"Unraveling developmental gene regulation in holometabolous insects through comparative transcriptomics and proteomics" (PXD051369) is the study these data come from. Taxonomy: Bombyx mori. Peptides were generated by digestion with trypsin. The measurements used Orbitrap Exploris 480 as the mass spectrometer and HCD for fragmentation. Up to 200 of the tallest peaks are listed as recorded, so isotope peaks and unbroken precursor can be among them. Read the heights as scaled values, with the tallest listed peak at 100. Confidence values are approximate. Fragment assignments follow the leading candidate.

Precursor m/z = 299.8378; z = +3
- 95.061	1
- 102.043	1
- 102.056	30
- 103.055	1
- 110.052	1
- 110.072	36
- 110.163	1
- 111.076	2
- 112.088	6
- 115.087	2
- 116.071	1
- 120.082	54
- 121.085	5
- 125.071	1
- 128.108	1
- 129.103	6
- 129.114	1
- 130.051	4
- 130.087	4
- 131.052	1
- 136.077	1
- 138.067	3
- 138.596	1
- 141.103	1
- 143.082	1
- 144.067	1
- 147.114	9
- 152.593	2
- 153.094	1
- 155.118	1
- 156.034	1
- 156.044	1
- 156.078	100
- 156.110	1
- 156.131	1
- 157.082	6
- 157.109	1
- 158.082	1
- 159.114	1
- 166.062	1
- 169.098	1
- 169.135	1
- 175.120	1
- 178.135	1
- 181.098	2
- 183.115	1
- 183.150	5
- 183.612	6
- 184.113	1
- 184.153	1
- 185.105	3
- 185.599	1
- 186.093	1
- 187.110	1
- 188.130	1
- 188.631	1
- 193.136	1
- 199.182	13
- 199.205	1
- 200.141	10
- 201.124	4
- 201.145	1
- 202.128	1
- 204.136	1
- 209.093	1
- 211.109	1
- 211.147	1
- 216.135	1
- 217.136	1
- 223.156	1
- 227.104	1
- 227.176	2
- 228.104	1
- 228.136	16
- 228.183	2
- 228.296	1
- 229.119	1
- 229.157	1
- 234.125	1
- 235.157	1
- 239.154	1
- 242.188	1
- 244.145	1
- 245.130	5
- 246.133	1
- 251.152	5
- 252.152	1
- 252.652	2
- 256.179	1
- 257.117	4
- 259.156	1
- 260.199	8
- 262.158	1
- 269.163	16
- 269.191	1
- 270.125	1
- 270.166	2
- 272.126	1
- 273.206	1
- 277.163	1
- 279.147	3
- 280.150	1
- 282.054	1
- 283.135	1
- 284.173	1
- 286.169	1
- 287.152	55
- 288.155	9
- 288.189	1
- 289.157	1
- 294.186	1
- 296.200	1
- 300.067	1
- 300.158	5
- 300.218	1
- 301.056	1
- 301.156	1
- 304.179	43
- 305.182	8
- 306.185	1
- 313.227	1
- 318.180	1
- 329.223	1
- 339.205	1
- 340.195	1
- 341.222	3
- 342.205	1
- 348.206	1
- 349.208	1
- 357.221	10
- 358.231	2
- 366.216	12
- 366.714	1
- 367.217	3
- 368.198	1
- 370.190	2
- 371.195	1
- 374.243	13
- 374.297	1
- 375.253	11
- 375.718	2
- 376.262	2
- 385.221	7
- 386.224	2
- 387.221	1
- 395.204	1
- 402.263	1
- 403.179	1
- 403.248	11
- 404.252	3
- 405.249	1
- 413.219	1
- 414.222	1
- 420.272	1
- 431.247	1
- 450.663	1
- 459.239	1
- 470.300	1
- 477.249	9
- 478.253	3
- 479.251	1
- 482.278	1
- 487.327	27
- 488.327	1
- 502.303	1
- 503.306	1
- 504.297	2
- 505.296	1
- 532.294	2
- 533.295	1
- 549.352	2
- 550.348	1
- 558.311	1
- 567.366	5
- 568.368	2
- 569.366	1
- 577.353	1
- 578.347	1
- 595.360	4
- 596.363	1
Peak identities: 156.078 = y1 +H, 269.163 = y2 +L, 366.216 = y3 +P, 183.612 = y3^2+, 375.718 = y6^2+ +RVE, 304.179 = b2 +FR, 152.593 = b2^2+, 403.248 = b3 +V, 532.294 = b4 +E, 138.067 = y1-H2O, 251.152 = y2-H2O, 348.206 = y3-H2O, 477.249 = y4-H2O, 286.169 = b2-H2O, 287.152 = b2-NH3, 375.253 = a3, 504.297 = a4, 183.150 = int(PL-CO), 201.124 = int(VE-CO), 209.093 = int(EP-H2O), 211.109 = int(VE-H2O), 211.147 = int(PL), 227.104 = int(EP), 228.183 = int(RV-CO), 229.119 = int(VE), 256.179 = int(RV), 385.221 = int(RVE), 482.278 = int(RVEP), 102.056 = imm(E), 110.072 = imm(H), 112.088 = imm(R-NH3), 120.082 = imm(F), 129.114 = imm(R), 111.076 = imm(H) isotope, 121.085 = imm(F) isotope, 153.094 = b2^2+ isotope, 157.082 = y1 isotope, 184.113 = y3^2+ isotope, 184.153 = int(PL-CO) isotope, 202.128 = int(VE-CO) isotope, 270.166 = y2 isotope, 288.155 = b2-NH3 isotope, 289.157 = b2-NH3 2nd isotope, 305.182 = b2 isotope, 306.185 = b2 2nd isotope, 349.208 = y3-H2O isotope, 367.217 = y3 isotope, 386.224 = int(RVE) isotope, 404.252 = b3 isotope, 478.253 = y4-H2O isotope, 505.296 = a4 isotope, 533.295 = b4 isotope
Hits: {"FRVEPLH": 0.98}
Chemical formula: C42H64N12O10
Theoretical neutral mass: 896.4868 Da
Order taken from the database: none